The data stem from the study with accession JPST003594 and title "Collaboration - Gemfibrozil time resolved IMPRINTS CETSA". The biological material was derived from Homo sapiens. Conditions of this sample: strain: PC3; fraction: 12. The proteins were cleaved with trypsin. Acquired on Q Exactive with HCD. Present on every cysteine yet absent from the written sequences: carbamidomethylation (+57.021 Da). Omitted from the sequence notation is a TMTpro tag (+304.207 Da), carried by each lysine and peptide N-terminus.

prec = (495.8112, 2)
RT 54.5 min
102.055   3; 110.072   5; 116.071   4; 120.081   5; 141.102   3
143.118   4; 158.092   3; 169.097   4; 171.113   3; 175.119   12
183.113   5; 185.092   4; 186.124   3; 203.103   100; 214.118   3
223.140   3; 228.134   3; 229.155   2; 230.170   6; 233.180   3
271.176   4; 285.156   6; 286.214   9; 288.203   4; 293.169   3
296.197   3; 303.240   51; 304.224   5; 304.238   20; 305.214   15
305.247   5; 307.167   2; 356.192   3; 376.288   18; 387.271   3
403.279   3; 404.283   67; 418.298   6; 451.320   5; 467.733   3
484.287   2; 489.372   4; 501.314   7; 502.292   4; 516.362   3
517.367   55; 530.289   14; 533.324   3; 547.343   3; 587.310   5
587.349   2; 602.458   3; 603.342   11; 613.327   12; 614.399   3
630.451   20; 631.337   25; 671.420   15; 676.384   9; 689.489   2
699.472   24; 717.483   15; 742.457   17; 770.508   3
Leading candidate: VIISAPS (highly likely)
Modifications: only the fixed ones; Elemental formula: C39[13C]7H80N8[15N]2O13; Mass error: -0.3 ppm; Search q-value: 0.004; Source protein: Glyceraldehyde-3-phosphate dehydrogenase (GAPDH, P04406); Location: 119-125; Neutral mass: 989.608 Da; Peptide ends: one end was not made by the enzyme
Labelled peaks: internal AP-CO at 141.102; internal AP at 169.097; y2-H2O at 185.092; y2 at 203.103; tag ion at 305.214; a1 at 376.288; b1 at 404.283; a2 at 489.372; b2 at 517.367; a3 at 602.458; b3 at 630.451; a4 at 689.489; b4-H2O at 699.472; b4 at 717.483; b5-H2O at 770.508